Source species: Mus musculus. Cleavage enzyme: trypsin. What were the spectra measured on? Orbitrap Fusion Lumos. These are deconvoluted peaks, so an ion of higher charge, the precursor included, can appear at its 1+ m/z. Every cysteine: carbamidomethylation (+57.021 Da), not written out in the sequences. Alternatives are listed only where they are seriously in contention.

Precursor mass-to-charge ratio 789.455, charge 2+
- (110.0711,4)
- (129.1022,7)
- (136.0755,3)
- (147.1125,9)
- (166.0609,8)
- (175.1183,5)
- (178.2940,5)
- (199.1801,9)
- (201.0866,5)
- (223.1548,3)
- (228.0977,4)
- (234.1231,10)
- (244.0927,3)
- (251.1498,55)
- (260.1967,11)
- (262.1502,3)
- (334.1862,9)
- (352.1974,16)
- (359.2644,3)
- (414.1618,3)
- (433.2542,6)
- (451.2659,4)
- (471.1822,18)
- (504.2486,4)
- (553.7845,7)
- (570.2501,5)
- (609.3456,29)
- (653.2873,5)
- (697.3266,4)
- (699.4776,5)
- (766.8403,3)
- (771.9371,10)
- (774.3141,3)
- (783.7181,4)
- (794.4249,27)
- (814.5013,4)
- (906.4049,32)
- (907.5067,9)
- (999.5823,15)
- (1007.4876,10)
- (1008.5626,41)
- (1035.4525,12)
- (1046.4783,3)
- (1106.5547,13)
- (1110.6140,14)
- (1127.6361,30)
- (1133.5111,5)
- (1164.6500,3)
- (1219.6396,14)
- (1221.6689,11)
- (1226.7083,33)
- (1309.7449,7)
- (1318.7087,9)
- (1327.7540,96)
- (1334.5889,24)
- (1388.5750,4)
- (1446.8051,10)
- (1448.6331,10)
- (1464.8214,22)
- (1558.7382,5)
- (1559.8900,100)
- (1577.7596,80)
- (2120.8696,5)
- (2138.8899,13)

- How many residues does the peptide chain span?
  It has 14 residues.

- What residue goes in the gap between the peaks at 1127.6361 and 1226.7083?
  Here the gap is 99.0722, a match for valine (V) with its residue mass of 99.0684.

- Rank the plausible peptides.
  LHTVQNADQVLVLK
Confidence in the match: very high

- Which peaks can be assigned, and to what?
  y1 = 147.1125, y2 = 260.1967, y3 = 359.2644, y6 = 699.4776, y7 = 814.5013, y9 = 999.5823, y10 = 1127.6361, y11 = 1226.7083, y12 = 1327.7540, y13 = 1464.8214, b2 = 251.1498, b3 = 352.1974, b4 = 451.2659, b9 = 1007.4876, b9 2+ = 504.2486, b10 = 1106.5547, b10 2+ = 553.7845, b11 = 1219.6396, b12 = 1318.7087, y1-H2O = 129.1022, y10-NH3 = 1110.6140, y12-H2O = 1309.7449, y13-H2O = 1446.8051, b3-H2O = 334.1862, b4-H2O = 433.2542, a2 = 223.1548, int DQ = 244.0927, immonium H = 110.0711

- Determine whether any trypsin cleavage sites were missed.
  There are none.

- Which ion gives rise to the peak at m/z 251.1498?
  Assignment for m/z 251.1498: b2, i.e. the first 2 residues (LH), charge 1+.

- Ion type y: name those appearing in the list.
  y1, y2, y3, y6, y7, y9, y10, y11, y12 and y13.